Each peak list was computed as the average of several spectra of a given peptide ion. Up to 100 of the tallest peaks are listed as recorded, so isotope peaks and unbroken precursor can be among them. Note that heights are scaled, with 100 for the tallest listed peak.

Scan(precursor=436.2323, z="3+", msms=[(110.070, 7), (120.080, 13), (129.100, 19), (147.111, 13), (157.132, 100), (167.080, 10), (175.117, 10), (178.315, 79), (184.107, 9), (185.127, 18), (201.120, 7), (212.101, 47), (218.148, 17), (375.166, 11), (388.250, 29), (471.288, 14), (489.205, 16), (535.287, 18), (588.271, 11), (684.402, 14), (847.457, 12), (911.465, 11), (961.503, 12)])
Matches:
1. AIPNYNVM(ox)GLAK - 0.99
Mods: oxidation on M8 | Chemical formula: C58H95N15O17S | Monoisotopic mass: 1305.6751 Da | Bond coverage: 6 of 11
Marked peaks:
| m/z | ion |
|---|---|
| 129.10 | y1-H2O |
| 147.11 | y1 |
| 157.13 | a2 |
| 184.11 | int(PN-CO) |
| 185.13 | b2 |
| 201.12 | y2-NH3 |
| 212.10 | int(PN) |
| 218.15 | y2 |
| 375.17 | int(PNY) |
| 388.25 | y4 |
| 471.29 | y5-CH4SO |
| 489.21 | int(PNYN) |
| 535.29 | y5 |
| 588.27 | int(PNYNV) |
| 684.40 | y7-CH4SO |
| 847.46 | y8-CH4SO |
| 911.47 | y8 |
| 961.50 | y9-CH4SO |

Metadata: The sample under study is from Escherichia coli. The data were collected using HCD fragmentation.